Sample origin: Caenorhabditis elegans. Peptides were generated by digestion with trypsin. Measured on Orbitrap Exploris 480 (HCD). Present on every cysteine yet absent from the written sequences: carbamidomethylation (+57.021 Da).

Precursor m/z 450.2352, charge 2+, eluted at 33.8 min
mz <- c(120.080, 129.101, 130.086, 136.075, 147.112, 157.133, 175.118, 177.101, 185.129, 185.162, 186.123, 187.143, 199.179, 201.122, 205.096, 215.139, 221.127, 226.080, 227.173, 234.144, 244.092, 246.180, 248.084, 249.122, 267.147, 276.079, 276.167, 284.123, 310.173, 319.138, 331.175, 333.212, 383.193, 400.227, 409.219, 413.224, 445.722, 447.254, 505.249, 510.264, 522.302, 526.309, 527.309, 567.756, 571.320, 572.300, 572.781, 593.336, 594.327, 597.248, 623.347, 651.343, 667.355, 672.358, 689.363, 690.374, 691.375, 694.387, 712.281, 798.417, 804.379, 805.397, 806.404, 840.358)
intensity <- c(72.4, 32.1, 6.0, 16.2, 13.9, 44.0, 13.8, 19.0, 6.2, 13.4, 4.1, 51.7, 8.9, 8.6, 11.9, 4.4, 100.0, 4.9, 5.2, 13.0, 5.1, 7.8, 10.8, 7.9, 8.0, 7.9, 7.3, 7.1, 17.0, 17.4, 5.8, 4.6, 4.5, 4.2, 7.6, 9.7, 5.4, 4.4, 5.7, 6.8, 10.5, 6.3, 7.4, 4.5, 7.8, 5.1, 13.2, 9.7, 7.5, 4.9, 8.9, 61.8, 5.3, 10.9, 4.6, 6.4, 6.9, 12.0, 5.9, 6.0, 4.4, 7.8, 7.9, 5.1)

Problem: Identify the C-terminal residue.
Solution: Lysine (K).

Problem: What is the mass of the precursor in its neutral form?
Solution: By the relation M = (m/z − 1.00728) × 2, M is 898.456 Da.

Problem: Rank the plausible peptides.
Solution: TFGFNVSK [99%]

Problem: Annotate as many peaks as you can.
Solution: 147.112 is y1 | 234.144 is y2 | 333.212 is y3 | 447.254 is y4 | 594.327 is y5 | 651.343 is y6 | 798.417 is y7 | 249.122 is b2 | 129.101 is y1-H2O | 130.086 is y1-NH3 | 221.127 is a2 | 319.138 is GFN internal | 120.080 is immonium F

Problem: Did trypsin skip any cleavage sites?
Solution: No site was missed.

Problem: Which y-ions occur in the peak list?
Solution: y1, y2, y3, y4, y5, y6 and y7.

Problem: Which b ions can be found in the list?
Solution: b2.